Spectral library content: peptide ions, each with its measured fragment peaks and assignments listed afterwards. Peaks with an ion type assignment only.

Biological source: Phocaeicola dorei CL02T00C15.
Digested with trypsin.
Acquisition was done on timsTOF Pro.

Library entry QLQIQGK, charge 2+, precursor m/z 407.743
214.1515 13 a2
224.1373 16 b2-H2O
299.1699 12 int. IQG
315.1695 32 y3-NH3
332.1945 69 y3
352.1976 57 b3-H2O
353.1830 67 b3-NH3
370.2065 32 b3
398.7336 38 prec-H2O 2+
445.2778 100 y4
556.3103 66 y5-NH3
573.3303 50 y5
593.3480 28 b5-H2O
668.3715 20 b6
686.4136 16 y6
Posterior probability: 0.99